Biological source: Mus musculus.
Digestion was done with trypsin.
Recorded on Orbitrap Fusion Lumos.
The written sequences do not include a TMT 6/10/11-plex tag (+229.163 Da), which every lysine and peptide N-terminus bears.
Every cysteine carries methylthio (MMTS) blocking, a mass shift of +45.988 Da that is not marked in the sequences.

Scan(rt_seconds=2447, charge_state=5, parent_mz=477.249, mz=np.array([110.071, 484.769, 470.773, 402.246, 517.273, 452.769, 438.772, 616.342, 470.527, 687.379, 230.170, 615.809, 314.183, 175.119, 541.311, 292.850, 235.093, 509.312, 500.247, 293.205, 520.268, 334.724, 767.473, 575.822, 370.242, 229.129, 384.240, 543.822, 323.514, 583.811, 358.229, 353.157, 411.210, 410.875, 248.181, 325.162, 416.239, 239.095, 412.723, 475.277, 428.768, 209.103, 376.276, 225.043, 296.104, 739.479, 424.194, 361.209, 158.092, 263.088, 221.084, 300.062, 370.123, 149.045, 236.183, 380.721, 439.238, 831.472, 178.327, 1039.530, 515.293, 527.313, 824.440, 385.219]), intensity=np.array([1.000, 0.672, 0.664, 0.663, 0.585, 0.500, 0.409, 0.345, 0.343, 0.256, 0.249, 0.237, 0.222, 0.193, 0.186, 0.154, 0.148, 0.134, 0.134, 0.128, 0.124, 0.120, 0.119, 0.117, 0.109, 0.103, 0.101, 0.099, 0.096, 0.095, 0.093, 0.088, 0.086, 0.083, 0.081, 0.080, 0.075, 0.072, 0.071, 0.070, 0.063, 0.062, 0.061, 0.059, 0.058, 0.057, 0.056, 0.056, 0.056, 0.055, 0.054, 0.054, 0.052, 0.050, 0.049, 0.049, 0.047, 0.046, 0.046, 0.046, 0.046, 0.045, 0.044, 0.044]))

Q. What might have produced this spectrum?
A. RINM[Oxidation]AHLCIAGSHAVN[Deamidated]GVAR [99%]

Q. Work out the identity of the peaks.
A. imm(H) at 110.071 | y1-NH3+ at 158.092 | y1+ at 175.119 | internal AH at 209.103 | y2-NH3+ at 229.129 | intact tag at 230.170 | internal LC-CO at 235.093 | internal LC at 263.088 | b6+++ at 323.514 | internal AGSH at 353.157 | b7+++ at 361.209 | b4++ at 380.721 | y4-NH3+ at 385.219 | y4+ at 402.246 | b8+++ at 410.875 | b8+++ iso1 at 411.210 | y8++ at 412.723 | b5++ at 416.239 | b6++ at 484.769 | y5-NH3+ at 500.247 | y5+ at 517.273 | y11++ at 520.268 | b7++ at 541.311 | b8++ at 615.809 | y6+ at 616.342 | y7+ at 687.379 | b5-CH4SO+ at 767.473 | y8+ at 824.440 | b5+ at 831.472 | y11+ at 1039.530

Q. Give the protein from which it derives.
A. Glycogen phosphorylase, muscle form (Pygm, Q9WUB3), residues 439 to 458; it is shared, with other genes numbering 1.

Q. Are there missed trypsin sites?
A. 1; cleavage was missed after R1.